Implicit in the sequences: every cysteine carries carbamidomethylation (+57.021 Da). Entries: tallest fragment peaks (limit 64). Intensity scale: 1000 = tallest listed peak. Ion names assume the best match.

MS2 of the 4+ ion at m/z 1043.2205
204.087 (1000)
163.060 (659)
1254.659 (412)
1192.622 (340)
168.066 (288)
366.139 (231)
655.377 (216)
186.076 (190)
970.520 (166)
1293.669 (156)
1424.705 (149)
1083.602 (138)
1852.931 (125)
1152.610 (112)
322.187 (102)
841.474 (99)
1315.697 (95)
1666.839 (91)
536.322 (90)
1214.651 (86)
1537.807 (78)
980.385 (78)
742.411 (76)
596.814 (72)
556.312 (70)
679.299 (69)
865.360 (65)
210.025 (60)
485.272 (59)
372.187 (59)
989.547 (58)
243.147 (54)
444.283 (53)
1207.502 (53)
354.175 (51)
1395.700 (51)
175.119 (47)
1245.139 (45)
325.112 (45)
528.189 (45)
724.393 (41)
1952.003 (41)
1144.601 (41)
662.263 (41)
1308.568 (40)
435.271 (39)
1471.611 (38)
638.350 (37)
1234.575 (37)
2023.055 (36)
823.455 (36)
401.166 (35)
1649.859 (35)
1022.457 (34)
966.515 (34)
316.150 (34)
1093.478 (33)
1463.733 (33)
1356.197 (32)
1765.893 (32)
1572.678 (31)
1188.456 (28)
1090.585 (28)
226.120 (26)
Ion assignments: -
Rank 1: no confident match
Neutral mass: 4168.853 Da

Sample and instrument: The sample derives from Salmo salar. Recorded for this sample: material: blood plasma. Proteins were subjected to digestion with trypsin. Acquisition instrument: Q Exactive.